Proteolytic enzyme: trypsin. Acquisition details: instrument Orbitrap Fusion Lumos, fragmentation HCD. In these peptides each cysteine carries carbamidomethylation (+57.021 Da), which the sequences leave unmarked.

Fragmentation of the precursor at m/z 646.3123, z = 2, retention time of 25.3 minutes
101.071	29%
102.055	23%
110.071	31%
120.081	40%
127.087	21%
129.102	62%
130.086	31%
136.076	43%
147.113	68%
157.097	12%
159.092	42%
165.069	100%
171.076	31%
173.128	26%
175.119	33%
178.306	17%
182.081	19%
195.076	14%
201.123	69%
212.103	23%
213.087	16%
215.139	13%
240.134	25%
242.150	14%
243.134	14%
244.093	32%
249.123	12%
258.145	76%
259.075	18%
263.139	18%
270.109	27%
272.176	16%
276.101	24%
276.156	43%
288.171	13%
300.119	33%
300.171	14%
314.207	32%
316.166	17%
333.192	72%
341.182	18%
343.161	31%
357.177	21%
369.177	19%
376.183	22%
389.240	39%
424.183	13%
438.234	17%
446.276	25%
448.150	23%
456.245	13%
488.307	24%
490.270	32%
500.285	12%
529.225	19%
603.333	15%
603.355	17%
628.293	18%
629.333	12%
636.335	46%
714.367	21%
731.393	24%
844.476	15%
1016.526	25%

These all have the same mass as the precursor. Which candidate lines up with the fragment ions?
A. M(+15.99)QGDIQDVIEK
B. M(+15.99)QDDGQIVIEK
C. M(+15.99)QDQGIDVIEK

The answer is A.

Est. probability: 0.99
Marked peaks:
| m/z | ion |
|---|---|
| 101.07 | imm(Q) |
| 102.06 | imm(E) |
| 129.10 | y1-H2O |
| 130.09 | y1-NH3 |
| 147.11 | y1 |
| 212.10 | b2-CH4SO |
| 258.15 | y2-H2O |
| 259.08 | b2-NH3 |
| 276.10 | b2 |
| 276.16 | y2 |
| 343.16 | internal-QDV |
| 357.18 | internal-DIQ |
| 389.24 | y3 |
| 448.15 | b4 |
| 456.25 | internal-IQDV |
| 488.31 | y4 |
| 603.33 | y5 |
| 714.37 | y6-NH3 |
| 731.39 | y6 |
| 844.48 | y7 |
| 1016.53 | y9 |